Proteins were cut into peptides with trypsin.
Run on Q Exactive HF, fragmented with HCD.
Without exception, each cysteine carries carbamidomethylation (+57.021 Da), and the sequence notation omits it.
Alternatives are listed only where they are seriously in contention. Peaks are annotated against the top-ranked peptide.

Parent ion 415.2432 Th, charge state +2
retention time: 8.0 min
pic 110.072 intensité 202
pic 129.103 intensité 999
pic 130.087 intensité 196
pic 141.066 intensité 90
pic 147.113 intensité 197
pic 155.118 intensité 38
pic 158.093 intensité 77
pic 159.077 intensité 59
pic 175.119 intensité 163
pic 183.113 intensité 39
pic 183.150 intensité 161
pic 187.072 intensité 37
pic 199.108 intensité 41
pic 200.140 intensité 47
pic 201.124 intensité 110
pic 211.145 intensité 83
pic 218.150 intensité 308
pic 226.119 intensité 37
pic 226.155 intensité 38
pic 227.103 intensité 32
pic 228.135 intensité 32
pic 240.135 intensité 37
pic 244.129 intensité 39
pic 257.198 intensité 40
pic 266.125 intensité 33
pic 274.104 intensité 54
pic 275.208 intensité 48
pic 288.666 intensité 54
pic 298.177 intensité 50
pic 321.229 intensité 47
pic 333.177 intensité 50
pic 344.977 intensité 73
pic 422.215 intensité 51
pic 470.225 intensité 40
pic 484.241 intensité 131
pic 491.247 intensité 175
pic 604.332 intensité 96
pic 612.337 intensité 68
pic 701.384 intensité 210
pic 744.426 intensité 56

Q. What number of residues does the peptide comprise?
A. Residue count: 8.

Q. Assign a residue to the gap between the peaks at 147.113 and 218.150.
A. The residue matching the gap of 71.037 is alanine (A), residue mass 71.037.

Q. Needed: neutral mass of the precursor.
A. The m/z less the proton mass (1.00728), all multiplied by 2, is 828.472 Da.

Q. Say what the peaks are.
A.
129.103 → y1-H2O
130.087 → y1-NH3
147.113 → y1
200.140 → y2-H2O
201.124 → y2-NH3
218.150 → y2
226.155 → b2
274.104 → int(SAD)
298.177 → int(PIS)
321.229 → b3-H2O
333.177 → y3
484.241 → int(PISAD)
491.247 → y5
604.332 → y6
612.337 → b6
701.384 → y7

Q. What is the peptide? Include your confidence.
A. KPISADAK, probability 0.99